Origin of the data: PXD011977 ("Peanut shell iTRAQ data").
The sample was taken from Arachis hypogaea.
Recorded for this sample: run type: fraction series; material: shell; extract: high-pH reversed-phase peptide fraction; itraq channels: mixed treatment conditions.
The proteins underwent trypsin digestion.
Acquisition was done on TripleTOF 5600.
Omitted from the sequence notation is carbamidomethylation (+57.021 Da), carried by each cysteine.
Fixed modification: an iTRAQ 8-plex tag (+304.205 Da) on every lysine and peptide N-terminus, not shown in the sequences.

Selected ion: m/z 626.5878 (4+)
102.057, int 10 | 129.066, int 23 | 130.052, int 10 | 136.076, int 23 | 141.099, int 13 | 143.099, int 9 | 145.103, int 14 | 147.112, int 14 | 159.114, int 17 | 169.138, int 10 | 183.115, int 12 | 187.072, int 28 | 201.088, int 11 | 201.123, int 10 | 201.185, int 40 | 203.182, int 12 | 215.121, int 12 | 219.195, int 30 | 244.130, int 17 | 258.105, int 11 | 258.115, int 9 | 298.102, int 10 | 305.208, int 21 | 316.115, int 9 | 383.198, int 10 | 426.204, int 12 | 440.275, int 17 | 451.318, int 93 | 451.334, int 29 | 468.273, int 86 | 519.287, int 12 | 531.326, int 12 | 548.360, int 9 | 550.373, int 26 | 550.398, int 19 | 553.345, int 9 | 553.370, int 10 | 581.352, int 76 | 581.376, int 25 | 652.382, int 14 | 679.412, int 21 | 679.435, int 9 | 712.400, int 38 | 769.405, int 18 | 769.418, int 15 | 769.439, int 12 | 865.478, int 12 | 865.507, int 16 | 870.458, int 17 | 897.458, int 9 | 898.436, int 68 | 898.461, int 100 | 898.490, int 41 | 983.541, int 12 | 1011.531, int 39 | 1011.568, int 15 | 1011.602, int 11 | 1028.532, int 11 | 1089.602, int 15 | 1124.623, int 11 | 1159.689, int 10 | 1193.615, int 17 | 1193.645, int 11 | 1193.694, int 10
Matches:
#1 YLMGEILSVGAEAGEEVK - very strong
Modified residues: only the fixed ones
Formula: C97[13C]14H183N25[15N]2O35S
Precursor error: -11.2 ppm
Share of listed intensity explained: 49%
Bonds covered: 12 of 17
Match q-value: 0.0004
Precursor neutral mass: 2502.322 Da
Peak identities:
GA internal: 129.066
immonium Y: 136.076
GE internal: 187.072
AE internal: 201.088
LS internal: 201.123
SVG internal: 244.130
GEE-18 internal: 298.102
GEE internal: 316.115
a1: 440.275
y1: 451.318
b1: 468.273
y2: 550.398
a2: 553.370
b2: 581.352
y3: 679.435
b3: 712.400
b4: 769.418
y5: 865.507
b5: 898.461
b6: 1011.531
b7: 1124.623
y9: 1193.645